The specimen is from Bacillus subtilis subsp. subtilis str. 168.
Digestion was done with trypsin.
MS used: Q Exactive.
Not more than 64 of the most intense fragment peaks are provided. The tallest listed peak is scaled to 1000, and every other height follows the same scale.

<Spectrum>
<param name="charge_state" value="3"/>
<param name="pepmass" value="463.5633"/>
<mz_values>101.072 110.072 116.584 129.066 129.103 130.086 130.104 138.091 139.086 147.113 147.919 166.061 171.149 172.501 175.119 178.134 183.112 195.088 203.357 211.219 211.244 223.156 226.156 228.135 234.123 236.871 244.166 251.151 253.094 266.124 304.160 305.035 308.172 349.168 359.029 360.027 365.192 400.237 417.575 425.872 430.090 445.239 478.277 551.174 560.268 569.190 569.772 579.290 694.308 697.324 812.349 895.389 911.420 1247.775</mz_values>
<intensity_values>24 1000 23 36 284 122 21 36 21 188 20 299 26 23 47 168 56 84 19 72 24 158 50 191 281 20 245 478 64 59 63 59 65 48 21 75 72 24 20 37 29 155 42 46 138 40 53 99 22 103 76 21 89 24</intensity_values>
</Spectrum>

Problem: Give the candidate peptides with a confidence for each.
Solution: LHGAVVDHDNSPK
Certainty: very likely, 90%

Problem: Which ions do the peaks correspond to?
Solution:
101.072 internal GA-CO
110.072 imm. H
129.066 internal GA
129.103 y1-H2O+
130.086 y1-NH3+
130.104 y1-H2O+ 13C
147.113 y1+
195.088 internal HG
223.156 a2+
226.156 y2-H2O+
228.135 internal GAV
244.166 y2+
251.151 b2+
253.094 internal DH
266.124 internal HGA
308.172 b3+
349.168 y6++
365.192 internal HGAV
425.872 y12+++
445.239 y4+
478.277 b5+
560.268 y5+
569.772 y11++
697.324 y6+
812.349 y7+
911.420 y8+